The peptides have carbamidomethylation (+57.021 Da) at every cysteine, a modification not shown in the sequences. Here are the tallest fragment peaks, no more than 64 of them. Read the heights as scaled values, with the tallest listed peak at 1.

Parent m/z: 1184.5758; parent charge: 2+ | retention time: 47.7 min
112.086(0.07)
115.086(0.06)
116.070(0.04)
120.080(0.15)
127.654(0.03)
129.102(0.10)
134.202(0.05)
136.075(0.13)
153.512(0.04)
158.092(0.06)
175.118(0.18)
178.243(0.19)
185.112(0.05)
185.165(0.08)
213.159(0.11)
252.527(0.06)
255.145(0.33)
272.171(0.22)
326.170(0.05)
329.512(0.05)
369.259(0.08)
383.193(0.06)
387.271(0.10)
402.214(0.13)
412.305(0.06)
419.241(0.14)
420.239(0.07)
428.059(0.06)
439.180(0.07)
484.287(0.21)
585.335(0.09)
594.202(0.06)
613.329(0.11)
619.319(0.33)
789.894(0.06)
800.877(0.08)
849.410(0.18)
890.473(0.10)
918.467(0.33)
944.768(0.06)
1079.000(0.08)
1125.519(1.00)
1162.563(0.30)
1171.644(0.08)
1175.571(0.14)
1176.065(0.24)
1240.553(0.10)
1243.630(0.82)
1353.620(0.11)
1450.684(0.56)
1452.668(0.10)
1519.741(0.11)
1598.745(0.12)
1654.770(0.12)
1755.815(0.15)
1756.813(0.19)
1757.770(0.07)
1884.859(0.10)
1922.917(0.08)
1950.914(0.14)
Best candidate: IVRDETGFPLDFETEGE(+14.02)FPR (good)
Formula: C107H158N26O35 | Calculated mass: 2367.1383 Da | Intensity explained: 73% | Bonds covered: 14 of 19 | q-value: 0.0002 | Neutral mass: 2367.137 Da
What each peak is:
1125.52	y9
1243.63	b11
1450.68	y12
619.32	y5
255.15	y2-NH3
918.47	b8
1176.07	p-NH3(2+)
272.17	y2
484.29	b4
1756.81	y15 iso1
175.12	y1
849.41	y7
1755.82	y15
120.08	Imm-F
419.24	y3
1175.57	p-H2O(2+)
402.21	y3-NH3
1654.77	y14
613.33	b5
1353.62	y11
1519.74	b13
213.16	b2
890.47	a8
1240.55	y10
1884.86	y16
585.34	a5
369.26	b3
185.17	a2
112.09	Imm-R-NH3
158.09	y1-NH3
326.17	internal PLD

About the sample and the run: The sample originates from Prevotella intermedia ATCC 25611 = DSM 20706. Conditions of this sample: strain: ATCC 25611; medium: brain-heart infusion and tryptic soy broth with hemin, vitamin K and cysteine; time: 24 h growth. Digested with trypsin. Data were collected on Orbitrap Fusion Lumos.